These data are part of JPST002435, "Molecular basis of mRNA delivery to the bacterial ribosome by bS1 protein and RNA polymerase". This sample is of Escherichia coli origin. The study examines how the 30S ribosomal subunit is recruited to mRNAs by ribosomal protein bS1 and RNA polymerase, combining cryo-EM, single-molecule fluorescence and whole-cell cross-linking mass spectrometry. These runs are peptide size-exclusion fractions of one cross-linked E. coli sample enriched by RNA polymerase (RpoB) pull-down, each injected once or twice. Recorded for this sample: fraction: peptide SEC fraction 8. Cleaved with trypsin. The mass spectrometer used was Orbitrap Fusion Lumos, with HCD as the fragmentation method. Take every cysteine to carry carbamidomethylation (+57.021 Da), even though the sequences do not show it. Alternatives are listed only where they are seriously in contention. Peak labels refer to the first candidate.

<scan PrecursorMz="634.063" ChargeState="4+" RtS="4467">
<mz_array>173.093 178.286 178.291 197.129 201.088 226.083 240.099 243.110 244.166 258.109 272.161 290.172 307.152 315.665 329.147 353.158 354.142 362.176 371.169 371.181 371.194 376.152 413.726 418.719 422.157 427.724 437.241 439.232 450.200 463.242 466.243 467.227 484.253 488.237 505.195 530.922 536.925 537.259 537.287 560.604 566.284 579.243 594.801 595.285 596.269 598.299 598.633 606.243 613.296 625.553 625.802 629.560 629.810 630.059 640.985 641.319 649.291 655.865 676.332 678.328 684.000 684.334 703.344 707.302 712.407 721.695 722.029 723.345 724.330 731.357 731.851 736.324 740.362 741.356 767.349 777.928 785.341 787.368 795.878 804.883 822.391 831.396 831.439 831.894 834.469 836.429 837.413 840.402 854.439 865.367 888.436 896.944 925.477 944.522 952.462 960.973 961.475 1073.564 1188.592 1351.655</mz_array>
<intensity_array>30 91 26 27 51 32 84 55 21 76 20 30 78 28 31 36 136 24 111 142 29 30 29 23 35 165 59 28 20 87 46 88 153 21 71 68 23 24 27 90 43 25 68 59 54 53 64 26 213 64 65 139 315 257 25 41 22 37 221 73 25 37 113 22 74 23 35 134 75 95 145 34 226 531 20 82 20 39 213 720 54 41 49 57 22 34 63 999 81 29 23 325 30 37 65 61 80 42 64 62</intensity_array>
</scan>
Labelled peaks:
ion	m/z
y2	290.17
y3	437.24
y4	566.28
y5	703.34
y6	831.44
y7	944.52
y8	1073.56
y8 2+	537.29
y9	1188.59
y9 2+	594.80
y10	1351.66
y10 2+	676.33
y11 2+	740.36
y12 2+	804.88
y12 3+	536.93
y13 2+	840.40
y13 3+	560.60
y14 2+	896.94
y14 3+	598.30
y15 2+	960.97
y15 3+	640.99
y16 3+	684.00
y17 3+	721.70
b2	243.11
b3	371.17
b4	484.25
b5	613.30
b6	741.36
b7	854.44
b8	925.48
y2-H2O	272.16
y11-H2O 2+	731.36
y11-NH3 2+	731.85
y12-H2O 2+	795.88
y13-H2O 2+	831.40
y13-NH3 2+	831.89
y14-NH3 2+	888.44
y15-NH3 2+	952.46
b2-NH3	226.08
b3-H2O	353.16
b3-NH3	354.14
b4-H2O	466.24
b4-NH3	467.23
b5-H2O	595.29
b5-NH3	596.27
b6-H2O	723.35
b6-NH3	724.33
b7-H2O	836.43
b7-NH3	837.41
p-H2O 4+	629.56
p-NH3 4+	629.81
int(AE-CO)	173.09
int(AE)	201.09
int(EQ-H2O)	240.10
int(EQ)	258.11
int(AEQ)	329.15
int(QLE)	371.19
y12 3+ M+1	537.26
y14 3+ M+1	598.63
p-NH3 4+ M+1	630.06
y15 3+ M+1	641.32
y16 3+ M+1	684.33
y17 3+ M+1	722.03
y15 2+ M+1	961.48
First choice: QNQLEQLAEQYDELKHEFE(+14.02)K, highly likely
Calculated monoisotopic mass: 2532.2132 Da
Source protein: DNA-directed RNA polymerase subunit beta (rpoB, P0A8V4)
Taxon: Escherichia coli
Precursor neutral mass: 2532.223 Da
Order taken from the database: Q1-N2, E19-K20